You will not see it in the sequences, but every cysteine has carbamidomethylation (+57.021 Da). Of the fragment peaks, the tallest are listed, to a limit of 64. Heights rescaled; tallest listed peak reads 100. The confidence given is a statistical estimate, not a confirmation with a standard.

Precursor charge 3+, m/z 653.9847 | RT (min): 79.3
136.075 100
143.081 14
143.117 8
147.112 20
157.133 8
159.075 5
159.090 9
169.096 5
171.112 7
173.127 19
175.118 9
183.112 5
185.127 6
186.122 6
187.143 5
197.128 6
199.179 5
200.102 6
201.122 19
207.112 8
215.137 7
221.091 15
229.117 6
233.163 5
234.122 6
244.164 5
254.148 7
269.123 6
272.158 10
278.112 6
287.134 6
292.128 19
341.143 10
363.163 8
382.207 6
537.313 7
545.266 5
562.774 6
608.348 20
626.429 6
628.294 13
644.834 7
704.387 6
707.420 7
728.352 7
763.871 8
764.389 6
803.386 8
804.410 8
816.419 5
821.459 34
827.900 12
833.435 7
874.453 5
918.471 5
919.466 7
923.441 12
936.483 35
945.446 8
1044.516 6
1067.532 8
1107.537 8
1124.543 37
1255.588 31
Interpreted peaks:
m/z 136.075: Y immonium
m/z 143.081: b2
m/z 143.117: int. VA-CO
m/z 147.112: y1
m/z 159.075: int. AS
m/z 171.112: int. VA
m/z 200.102: int. GAA
m/z 201.122: y2-NH3
m/z 221.091: int. YG
m/z 254.148: int. ASI-H2O
m/z 272.158: int. ASI
m/z 287.134: int. GAAS
m/z 292.128: int. AYG
m/z 363.163: b4
m/z 537.313: y4
m/z 562.774: y10++
m/z 608.348: y5
m/z 628.294: y11++
m/z 707.420: y6
m/z 728.352: y13++
m/z 763.871: y14++
m/z 821.459: y7
m/z 827.900: y16++
m/z 919.466: y8-NH3
m/z 936.483: y8
m/z 1067.532: y9
m/z 1124.543: y10
m/z 1255.588: y11
Candidates, best first:
1. AAYGAASIMGMN(+0.98)NVAYRAK (0.95)
PTMs: deamidation on N12
Elemental formula: C84H134N24O26S2
Calculated monoisotopic mass: 1958.9343 Da
Cleavages seen: 14 of 18

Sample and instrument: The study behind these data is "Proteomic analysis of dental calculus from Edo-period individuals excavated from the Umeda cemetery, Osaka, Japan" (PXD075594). Conditions of this sample: organism: Homo sapiens; material: dental calculus (archaeological). Protease for the digest: trypsin. Setup: Q Exactive Plus, HCD.